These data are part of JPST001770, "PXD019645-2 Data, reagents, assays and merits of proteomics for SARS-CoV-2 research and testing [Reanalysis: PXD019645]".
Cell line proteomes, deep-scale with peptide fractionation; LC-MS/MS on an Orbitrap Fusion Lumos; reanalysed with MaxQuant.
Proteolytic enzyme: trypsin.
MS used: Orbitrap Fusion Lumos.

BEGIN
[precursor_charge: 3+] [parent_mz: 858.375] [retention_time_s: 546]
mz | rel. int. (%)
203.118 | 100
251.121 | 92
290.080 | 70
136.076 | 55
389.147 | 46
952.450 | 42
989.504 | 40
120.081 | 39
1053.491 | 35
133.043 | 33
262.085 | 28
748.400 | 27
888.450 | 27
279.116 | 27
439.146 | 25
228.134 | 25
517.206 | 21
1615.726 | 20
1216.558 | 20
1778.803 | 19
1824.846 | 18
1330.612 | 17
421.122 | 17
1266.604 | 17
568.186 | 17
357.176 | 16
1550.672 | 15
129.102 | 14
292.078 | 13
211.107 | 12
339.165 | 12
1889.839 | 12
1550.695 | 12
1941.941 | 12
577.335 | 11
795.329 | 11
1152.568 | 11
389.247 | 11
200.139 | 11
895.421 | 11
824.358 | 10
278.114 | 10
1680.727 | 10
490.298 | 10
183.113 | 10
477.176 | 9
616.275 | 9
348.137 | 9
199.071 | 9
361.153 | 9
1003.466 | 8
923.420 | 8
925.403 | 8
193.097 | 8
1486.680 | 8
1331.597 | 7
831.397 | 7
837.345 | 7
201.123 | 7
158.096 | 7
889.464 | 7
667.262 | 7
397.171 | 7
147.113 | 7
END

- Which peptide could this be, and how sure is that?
  FMC[+57.0215]EVQVEGYNYTGM[+15.9949]GNSTNKK (confidence 99%)

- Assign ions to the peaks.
  147.113 → y1
389.247 → y3
490.298 → y4
577.335 → y5
748.400 → y7
895.421 → y8
952.450 → y9
1053.491 → y10
1216.558 → y11
1330.612 → y12
1550.695 → y14
1778.803 → y16
1003.466 → y18++
279.116 → b2
439.146 → b3
568.186 → b4
667.262 → b5
795.329 → b6
129.102 → y1-H2O
888.450 → y9-CH4SO
989.504 → y10-CH4SO
1152.568 → y11-CH4SO
1266.604 → y12-CH4SO
1615.726 → y15-CH4SO
1889.839 → y17-NH3
1941.941 → y18-CH4SO
251.121 → a2
200.139 → internal VQ-CO
228.134 → internal VQ
262.085 → internal GM[+15.9949]G
278.114 → internal YN
290.080 → internal C[+57.0215]E
292.078 → internal MC[+57.0215]
339.165 → internal EVQ-H2O
357.176 → internal EVQ
389.147 → internal C[+57.0215]EV
421.122 → internal MC[+57.0215]E
517.206 → internal C[+57.0215]EVQ
120.081 → F immonium
133.043 → C(cam) immonium
136.076 → Y immonium

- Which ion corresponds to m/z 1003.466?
  Assignment for m/z 1003.466: y18++, i.e. the last 18 residues (VQVEGYNYTGMGNSTNKK), charge 2+.

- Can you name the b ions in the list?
  b2, b3, b4, b5 and b6.